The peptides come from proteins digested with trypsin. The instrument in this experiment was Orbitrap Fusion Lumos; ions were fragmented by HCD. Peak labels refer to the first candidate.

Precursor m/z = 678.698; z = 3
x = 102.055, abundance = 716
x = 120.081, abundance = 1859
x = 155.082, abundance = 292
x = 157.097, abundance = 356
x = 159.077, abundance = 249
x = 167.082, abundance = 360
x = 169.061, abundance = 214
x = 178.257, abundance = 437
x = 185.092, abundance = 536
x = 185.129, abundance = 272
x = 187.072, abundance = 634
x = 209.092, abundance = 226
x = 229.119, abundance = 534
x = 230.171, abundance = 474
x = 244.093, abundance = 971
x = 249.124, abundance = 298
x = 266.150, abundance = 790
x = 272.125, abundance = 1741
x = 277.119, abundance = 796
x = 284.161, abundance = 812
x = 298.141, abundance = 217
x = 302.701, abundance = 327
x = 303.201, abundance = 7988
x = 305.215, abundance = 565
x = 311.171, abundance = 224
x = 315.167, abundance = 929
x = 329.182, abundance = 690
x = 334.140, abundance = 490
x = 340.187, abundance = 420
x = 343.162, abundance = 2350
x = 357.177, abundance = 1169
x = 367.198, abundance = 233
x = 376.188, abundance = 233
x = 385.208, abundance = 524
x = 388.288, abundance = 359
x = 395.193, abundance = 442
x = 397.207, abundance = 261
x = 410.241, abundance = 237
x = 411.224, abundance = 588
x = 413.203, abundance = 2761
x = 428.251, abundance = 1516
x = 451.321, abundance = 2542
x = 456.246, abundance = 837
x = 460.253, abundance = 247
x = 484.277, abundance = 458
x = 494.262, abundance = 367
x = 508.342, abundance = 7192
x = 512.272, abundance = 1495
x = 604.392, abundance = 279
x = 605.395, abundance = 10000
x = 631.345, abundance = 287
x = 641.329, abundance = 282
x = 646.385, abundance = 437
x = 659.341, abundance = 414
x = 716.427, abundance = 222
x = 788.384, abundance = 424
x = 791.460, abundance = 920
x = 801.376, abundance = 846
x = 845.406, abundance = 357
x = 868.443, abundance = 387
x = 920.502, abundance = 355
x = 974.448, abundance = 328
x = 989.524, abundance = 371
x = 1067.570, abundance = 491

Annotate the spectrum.
m/z 451.321: y1
m/z 508.342: y2
m/z 605.395: y3
m/z 303.201: y3(2+)
m/z 791.460: y5
m/z 920.502: y6
m/z 1067.570: y7
m/z 157.097: b2
m/z 272.125: b3
m/z 343.162: b4
m/z 456.246: b5
m/z 868.443: b9
m/z 716.427: y4-H2O
m/z 315.167: a4
m/z 428.251: a5
m/z 155.082: int(PG)
m/z 159.077: int(DA-CO)
m/z 167.082: int(PS-H2O)
m/z 185.092: int(PS)
m/z 185.129: int(AI)
m/z 187.072: int(DA)
m/z 229.119: int(VE)
m/z 244.093: int(GDA)
m/z 249.124: int(FE-CO)
m/z 266.150: int(PSV-H2O)
m/z 277.119: int(FE)
m/z 284.161: int(PSV)
m/z 334.140: int(FEG)
m/z 357.177: int(GDAI)
m/z 376.188: int(EVF)
m/z 397.207: int(DAIP)
m/z 413.203: int(PSVE)
m/z 512.272: int(PSVEV)
m/z 659.341: int(PSVEVF)
m/z 102.055: imm(E)
m/z 120.081: imm(F)
m/z 305.215: tag ion

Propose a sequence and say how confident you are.
#1 VGDAIPSVEVFEGEPGK[+304.2071]: 99%